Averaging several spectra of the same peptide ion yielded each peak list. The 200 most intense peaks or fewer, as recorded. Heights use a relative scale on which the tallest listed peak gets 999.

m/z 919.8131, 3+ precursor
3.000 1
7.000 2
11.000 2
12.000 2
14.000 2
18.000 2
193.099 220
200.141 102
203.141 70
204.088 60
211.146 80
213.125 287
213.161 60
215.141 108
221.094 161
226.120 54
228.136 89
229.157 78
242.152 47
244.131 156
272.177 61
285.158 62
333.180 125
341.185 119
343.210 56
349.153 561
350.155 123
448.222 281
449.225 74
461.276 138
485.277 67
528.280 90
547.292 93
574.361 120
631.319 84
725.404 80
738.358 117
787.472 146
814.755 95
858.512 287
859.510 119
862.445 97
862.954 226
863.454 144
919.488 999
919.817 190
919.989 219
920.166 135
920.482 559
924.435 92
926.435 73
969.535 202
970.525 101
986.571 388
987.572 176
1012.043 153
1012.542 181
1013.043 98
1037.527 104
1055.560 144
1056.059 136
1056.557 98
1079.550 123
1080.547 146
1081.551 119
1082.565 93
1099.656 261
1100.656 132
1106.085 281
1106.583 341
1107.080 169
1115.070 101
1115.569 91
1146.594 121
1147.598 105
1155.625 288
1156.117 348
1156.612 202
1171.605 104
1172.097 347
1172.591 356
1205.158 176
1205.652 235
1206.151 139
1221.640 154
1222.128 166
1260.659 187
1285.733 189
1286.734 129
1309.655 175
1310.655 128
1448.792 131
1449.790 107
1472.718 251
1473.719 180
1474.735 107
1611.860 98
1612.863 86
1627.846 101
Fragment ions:
y3: 333.18
y4: 461.28
y5: 574.36
y7: 787.47
y8: 858.51
y9: 986.57
y10: 1099.66
y11: 1285.73
y12: 1448.79
y13: 1611.86
y17^2: 1012.04
y18^2: 1055.56
y19^2: 1106.09
y20^2: 1155.63
y21^2: 1205.16
b2: 221.09
b3: 349.15
b4: 448.22
b5: 547.29
b11: 1146.59
b12: 1309.66
b13: 1472.72
y2-18: 244.13
y9-17: 969.54
y9-17^2: 485.28
b6-17: 631.32
a2: 193.10
p^3: 919.82
KA internal: 200.14
VL internal: 213.16
QV internal: 228.14
IQ internal: 242.15
ANV internal: 285.16
PDK internal: 341.19
YW internal: 350.16
PDKAYY internal: 738.36
b4 isotope: 449.23
y8 isotope: 859.51
p^3 isotope: 920.17
y9-17 isotope: 970.53
y9 isotope: 987.57
y17^2 isotope: 1012.54
y17^2 2nd isotope: 1013.04
y18^2 isotope: 1056.06
y18^2 2nd isotope: 1056.56
y10 isotope: 1100.66
y19^2 isotope: 1106.58
y19^2 2nd isotope: 1107.08
b11 isotope: 1147.60
y20^2 isotope: 1156.12
y20^2 2nd isotope: 1156.61
y21^2 isotope: 1205.65
y21^2 2nd isotope: 1206.15
y11 isotope: 1286.73
b12 isotope: 1310.66
y12 isotope: 1449.79
b13 isotope: 1473.72
b13 2nd isotope: 1474.74
y13 isotope: 1612.86
Match: GYQVVTSPDKAYYWIQANVLKADK
Assignment confidence: very high
Backbone bonds with an ion: 16 of 23 | Organism: Escherichia coli

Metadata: Species: Escherichia coli. Fragmentation: HCD.